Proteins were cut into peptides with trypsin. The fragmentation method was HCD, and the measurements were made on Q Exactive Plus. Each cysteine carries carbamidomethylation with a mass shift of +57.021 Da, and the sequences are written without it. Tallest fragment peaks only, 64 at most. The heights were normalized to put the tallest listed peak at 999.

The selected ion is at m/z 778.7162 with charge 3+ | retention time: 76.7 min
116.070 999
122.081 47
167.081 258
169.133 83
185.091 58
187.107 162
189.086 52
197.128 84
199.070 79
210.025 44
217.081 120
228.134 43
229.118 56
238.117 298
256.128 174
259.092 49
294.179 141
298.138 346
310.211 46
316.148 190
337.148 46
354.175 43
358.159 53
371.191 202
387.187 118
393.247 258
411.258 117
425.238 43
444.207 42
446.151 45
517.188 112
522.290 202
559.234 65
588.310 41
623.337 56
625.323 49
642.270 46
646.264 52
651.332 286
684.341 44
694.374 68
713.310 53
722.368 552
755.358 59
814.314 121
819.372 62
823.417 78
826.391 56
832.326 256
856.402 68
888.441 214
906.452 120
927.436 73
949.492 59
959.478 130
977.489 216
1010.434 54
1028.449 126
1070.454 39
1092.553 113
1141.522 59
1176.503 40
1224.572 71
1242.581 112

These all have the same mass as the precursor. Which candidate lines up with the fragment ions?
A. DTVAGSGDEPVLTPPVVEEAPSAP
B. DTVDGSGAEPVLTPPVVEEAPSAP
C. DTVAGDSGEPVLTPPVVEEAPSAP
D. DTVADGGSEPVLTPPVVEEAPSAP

C: DTVAGDSGEPVLTPPVVEEAPSAP. b and y ions matched: 12 for A, 10 for B, 14 for C and 12 for D.

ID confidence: 99%
Peaks accounted for: {"116.070": "y1", "187.107": "y2", "371.191": "y4", "1092.553": "y11", "217.081": "b2", "316.148": "b3", "387.187": "b4", "444.207": "b5", "559.234": "b6", "646.264": "b7", "832.326": "b9", "1028.449": "b11", "1141.522": "b12", "1242.581": "b13", "256.128": "y3-H2O", "977.489": "y10-H2O", "199.070": "b2-H2O", "298.138": "b3-H2O", "814.314": "b9-H2O", "1010.434": "b11-H2O", "1224.572": "b13-H2O", "189.086": "a2", "167.081": "int PS-H2O", "169.133": "int PV-CO", "185.091": "int PS", "197.128": "int PV", "228.134": "int VAG", "229.118": "int VE", "259.092": "int EE", "294.179": "int PPV", "310.211": "int PVL", "358.159": "int VEE", "393.247": "int PPVV", "411.258": "int PVLT", "425.238": "int PVVE", "522.290": "int PPVVE", "651.332": "int PPVVEE"}